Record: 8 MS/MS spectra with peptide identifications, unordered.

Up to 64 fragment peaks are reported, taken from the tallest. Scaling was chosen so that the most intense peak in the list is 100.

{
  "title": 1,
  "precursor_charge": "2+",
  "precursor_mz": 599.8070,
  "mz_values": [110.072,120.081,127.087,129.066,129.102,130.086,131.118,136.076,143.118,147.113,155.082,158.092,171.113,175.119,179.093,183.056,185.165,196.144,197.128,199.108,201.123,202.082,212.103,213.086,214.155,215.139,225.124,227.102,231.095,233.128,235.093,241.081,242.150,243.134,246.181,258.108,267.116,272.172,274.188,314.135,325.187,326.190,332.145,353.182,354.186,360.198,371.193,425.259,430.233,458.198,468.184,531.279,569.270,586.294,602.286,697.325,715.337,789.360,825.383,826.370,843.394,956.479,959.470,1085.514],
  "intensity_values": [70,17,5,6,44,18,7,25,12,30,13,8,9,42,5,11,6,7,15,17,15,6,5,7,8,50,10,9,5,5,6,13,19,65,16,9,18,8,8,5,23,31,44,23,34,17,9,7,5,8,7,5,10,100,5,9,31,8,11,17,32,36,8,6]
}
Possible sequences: {"IEIQEPEANR": "near certain"}
Fragment assignments:
  158.092 y1-NH3
  175.119 y1
  215.139 a2
  225.124 b2-H2O
  243.134 b2
  353.182 int. EIQ-H2O
  360.198 y3
  371.193 int. EIQ
  569.270 y5-NH3
  586.294 y5
  697.325 y6-H2O
  715.337 y6
  825.383 y7-H2O
  826.370 y7-NH3
  843.394 y7
  956.479 y8
  1085.514 y9

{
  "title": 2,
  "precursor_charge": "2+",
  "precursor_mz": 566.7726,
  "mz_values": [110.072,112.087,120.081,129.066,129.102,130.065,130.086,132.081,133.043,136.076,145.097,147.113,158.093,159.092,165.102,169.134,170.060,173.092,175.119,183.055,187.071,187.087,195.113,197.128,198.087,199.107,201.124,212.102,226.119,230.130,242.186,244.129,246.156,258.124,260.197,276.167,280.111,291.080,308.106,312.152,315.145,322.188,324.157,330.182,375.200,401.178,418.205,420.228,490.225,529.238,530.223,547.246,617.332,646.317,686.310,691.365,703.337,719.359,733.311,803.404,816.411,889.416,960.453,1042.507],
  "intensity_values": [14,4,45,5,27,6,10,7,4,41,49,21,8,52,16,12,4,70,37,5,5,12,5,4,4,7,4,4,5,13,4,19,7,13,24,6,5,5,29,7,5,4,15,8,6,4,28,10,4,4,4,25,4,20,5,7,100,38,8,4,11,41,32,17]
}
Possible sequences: {"TAAWGVEGGER": "near certain"}
Fragment assignments:
  112.087 immonium R-NH3
  145.097 a2
  158.093 y1-NH3
  159.092 immonium W
  173.092 b2
  175.119 y1
  187.071 int. EG
  226.119 b3-H2O
  230.130 int. AW-CO
  244.129 b3
  258.124 int. AW
  315.145 y6-NH3 2+
  401.178 y4-NH3
  418.205 y4
  529.238 y5-H2O
  530.223 y5-NH3
  547.246 y5
  646.317 y6
  686.310 y7-NH3
  703.337 y7
  889.416 y8
  960.453 y9

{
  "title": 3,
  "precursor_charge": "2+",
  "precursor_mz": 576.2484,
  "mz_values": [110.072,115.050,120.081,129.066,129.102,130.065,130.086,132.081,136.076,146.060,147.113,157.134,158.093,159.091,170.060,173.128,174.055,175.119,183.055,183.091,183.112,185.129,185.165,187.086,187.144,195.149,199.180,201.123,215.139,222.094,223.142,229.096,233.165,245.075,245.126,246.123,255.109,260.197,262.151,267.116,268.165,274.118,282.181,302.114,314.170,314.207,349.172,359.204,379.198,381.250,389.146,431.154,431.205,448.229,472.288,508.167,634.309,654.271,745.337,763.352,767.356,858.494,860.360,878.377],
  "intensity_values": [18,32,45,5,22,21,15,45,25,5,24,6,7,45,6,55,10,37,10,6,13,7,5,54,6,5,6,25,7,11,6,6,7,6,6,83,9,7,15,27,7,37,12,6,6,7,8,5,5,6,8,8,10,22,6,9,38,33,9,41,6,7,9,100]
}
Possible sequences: {"SWDEWWSR": "near certain"}
Fragment assignments:
  158.093 y1-NH3
  159.091 immonium W
  175.119 y1
  245.075 int. DE
  245.126 y2-NH3
  246.123 a2
  262.151 y2
  274.118 b2
  302.114 int. WD
  389.146 b3
  431.154 int. WDE
  431.205 y3-NH3
  448.229 y3
  634.309 y4
  745.337 y5-H2O
  763.352 y5
  860.360 y6-H2O
  878.377 y6

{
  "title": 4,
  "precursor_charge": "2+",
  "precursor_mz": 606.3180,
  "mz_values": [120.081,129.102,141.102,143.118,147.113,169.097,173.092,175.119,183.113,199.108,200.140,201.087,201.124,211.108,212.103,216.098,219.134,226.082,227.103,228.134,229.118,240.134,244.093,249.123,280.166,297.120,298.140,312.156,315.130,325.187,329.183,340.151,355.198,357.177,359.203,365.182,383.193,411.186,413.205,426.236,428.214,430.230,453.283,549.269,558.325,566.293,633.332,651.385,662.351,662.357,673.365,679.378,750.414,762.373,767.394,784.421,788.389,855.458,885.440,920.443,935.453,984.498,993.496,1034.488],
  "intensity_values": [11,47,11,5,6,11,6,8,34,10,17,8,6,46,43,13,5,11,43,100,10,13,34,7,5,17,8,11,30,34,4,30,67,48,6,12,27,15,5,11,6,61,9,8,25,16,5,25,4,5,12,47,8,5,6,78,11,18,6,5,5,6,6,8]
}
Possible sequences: {"LNEAPEKPNIS": "near certain"}
Fragment assignments:
  141.102 int. AP-CO
  169.097 int. AP
  173.092 int. EA-CO
  199.108 int. PE-CO
  200.140 a2
  201.087 int. EA
  201.124 y2-H2O
  211.108 b2-NH3
  212.103 int. PN
  216.098 int. NE-CO
  219.134 y2
  226.082 int. NE-H2O
  227.103 int. PE
  228.134 b2
  244.093 int. NE
  297.120 int. NEA-H2O
  298.140 int. EAP
  315.130 int. NEA
  325.187 int. PNI
  329.183 a3
  340.151 b3-NH3
  355.198 int. PEK
  357.177 b3
  383.193 b7-NH3 2+
  411.186 b4-NH3
  413.205 y4-NH3
  426.236 int. APEK
  428.214 b4
  430.230 y4
  453.283 int. KPNI
  558.325 y5
  566.293 int. PEKPN
  679.378 int. PEKPNI
  767.394 y7-NH3
  784.421 y7
  855.458 y8
  984.498 y9
  993.496 b9

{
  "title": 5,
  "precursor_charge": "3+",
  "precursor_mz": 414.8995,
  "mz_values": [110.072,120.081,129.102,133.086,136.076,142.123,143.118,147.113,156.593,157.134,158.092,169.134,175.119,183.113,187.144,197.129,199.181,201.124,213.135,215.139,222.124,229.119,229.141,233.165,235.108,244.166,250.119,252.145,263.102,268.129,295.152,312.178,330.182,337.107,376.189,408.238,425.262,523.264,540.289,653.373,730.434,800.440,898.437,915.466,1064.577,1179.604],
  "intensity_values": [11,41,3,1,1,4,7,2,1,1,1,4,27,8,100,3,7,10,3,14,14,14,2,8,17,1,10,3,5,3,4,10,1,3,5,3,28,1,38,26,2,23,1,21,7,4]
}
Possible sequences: {"TLLDFLDLHR": "near certain"}
Fragment assignments:
  110.072 immonium H
  120.081 immonium F
  156.593 y2 2+
  158.092 y1-NH3
  175.119 y1
  187.144 a2
  197.129 b2-H2O
  201.124 int. LD-CO
  213.135 y3 2+
  215.139 b2
  229.119 int. LD
  235.108 int. DF-CO
  263.102 int. DF
  295.152 y2-NH3
  312.178 y2
  376.189 int. LDF
  408.238 y3-NH3
  425.262 y3
  523.264 y4-NH3
  540.289 y4
  653.373 y5
  800.440 y6
  898.437 y7-NH3
  915.466 y7

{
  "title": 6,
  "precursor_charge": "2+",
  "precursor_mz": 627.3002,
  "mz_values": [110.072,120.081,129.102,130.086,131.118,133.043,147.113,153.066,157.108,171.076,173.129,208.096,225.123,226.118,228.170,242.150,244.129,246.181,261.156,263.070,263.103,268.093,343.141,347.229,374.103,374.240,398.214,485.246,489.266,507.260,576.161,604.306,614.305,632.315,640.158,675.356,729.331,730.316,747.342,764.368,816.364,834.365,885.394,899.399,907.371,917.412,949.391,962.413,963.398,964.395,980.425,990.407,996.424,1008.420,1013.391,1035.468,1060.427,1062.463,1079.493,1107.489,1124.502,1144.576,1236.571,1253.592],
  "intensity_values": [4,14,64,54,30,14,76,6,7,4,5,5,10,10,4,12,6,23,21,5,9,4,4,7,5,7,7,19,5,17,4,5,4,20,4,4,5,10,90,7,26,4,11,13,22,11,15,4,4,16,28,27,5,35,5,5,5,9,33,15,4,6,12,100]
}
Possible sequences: {"RGPSSFDC(cam)TVK": "near certain"}
Fragment assignments:
  120.081 immonium F
  129.102 y1-H2O
  130.086 y1-NH3
  133.043 immonium C(cam)
  147.113 y1
  228.170 y2-H2O
  246.181 y2
  263.103 int. FD
  347.229 y3
  398.214 b4
  485.246 b5
  507.260 y4
  614.305 b6-H2O
  632.315 b6
  729.331 b7-H2O
  730.316 b7-NH3
  747.342 b7
  907.371 b8
  980.425 a9
  990.407 b9-H2O
  1008.420 b9
  1079.493 a10
  1107.489 b10
  1253.592 p

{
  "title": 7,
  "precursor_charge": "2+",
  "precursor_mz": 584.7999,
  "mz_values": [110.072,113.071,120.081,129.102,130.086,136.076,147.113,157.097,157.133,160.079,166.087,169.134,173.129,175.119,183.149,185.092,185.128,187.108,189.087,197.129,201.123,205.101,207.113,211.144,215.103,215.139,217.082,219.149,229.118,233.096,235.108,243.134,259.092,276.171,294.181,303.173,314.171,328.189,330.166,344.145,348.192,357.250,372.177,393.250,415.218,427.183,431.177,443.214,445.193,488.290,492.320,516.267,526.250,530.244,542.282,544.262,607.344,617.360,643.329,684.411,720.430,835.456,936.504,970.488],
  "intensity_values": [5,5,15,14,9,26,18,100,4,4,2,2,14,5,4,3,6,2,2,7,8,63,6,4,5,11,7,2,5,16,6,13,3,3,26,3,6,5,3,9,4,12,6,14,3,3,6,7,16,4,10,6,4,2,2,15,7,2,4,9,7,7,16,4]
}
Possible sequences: {"TMTDIDVVFK": "near certain"}
Fragment assignments:
  120.081 immonium F
  129.102 y1-H2O
  130.086 y1-NH3
  147.113 y1
  205.101 a2
  233.096 b2
  276.171 y2-H2O
  294.181 y2
  314.171 int. DVV
  328.189 int. IDV
  330.166 int. TDI
  344.145 int. DID
  393.250 y3
  443.214 int. DIDV
  445.193 int. TDID
  492.320 y4
  607.344 y5
  720.430 y6
  835.456 y7
  936.504 y8

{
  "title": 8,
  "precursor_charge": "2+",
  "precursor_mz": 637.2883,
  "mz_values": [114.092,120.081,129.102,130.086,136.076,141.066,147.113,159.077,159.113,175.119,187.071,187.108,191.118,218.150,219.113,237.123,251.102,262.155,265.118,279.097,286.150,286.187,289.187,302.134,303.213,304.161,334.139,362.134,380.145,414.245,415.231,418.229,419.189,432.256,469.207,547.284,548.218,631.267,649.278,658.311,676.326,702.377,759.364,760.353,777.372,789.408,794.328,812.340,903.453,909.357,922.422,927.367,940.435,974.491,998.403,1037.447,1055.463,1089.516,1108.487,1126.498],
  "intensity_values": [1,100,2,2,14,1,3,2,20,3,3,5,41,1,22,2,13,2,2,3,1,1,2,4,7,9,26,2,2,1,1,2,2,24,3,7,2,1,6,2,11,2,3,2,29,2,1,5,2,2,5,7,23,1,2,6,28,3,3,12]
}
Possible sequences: {"FADYTEDERK": "near certain"}
Fragment assignments:
  120.081 immonium F
  129.102 y1-H2O
  130.086 y1-NH3
  136.076 immonium Y
  147.113 y1
  159.077 int. AD-CO
  187.071 int. AD
  191.118 a2
  219.113 b2
  237.123 int. YT-CO
  251.102 int. DY-CO
  265.118 int. YT
  279.097 int. DY
  286.150 int. ER
  286.187 y2-NH3
  303.213 y2
  334.139 b3
  362.134 int. DYT-H2O
  380.145 int. DYT
  414.245 y3-H2O
  415.231 y3-NH3
  432.256 y3
  547.284 y4
  658.311 y5-H2O
  676.326 y5
  759.364 y6-H2O
  760.353 y6-NH3
  777.372 y6
  922.422 y7-H2O
  940.435 y7
  1037.447 y8-H2O
  1055.463 y8
  1108.487 y9-H2O
  1126.498 y9

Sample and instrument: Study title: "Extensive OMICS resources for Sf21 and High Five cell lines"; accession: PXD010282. Organisms in this study: Spodoptera frugiperda and Trichoplusia ni. Digestion: trypsin. Multiply charged fragments may be listed at their singly charged m/z, since the data were charge-deconvoluted.